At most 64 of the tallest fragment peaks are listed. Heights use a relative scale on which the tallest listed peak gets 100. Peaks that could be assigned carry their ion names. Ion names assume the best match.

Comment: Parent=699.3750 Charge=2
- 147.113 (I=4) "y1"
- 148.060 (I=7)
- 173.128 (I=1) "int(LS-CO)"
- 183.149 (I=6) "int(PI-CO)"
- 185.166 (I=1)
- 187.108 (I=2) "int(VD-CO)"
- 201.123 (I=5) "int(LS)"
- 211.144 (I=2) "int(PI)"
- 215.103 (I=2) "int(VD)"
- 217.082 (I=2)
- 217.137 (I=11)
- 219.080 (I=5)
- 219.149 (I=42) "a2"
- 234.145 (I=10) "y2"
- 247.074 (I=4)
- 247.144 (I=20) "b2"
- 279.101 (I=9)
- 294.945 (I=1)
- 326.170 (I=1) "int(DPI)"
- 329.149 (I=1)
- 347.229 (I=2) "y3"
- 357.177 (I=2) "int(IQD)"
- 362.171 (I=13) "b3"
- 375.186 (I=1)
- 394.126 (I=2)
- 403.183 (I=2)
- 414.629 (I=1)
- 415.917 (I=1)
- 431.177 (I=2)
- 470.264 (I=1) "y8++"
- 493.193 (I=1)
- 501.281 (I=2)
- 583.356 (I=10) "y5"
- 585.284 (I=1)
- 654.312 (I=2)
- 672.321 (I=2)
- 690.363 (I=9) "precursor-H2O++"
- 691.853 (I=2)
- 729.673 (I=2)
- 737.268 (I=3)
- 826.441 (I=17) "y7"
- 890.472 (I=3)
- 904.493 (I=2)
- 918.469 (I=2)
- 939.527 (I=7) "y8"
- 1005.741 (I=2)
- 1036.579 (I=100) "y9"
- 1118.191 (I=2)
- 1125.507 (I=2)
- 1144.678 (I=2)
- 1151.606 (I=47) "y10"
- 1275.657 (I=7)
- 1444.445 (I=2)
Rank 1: FVDPIQDHVLSK
Match confidence: 0.99
Calculated monoisotopic mass: 1396.7351 Da; Share of listed intensity explained: 77%; Cleavages seen: 8 of 11; From protein: Afadin (Afdn, Q9QZQ1); Species: Mus musculus

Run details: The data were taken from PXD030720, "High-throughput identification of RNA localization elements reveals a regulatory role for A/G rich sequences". The material is from Mus musculus. Sample details: material: RNA pull-down eluate from differentiated neuronal cell lysate; extract: desthiobiotinylated RNA affinity purification. Protease for the digest: trypsin. The instrument used was Q Exactive HF. The software merged each recognised isotope cluster into one peak at charge 1.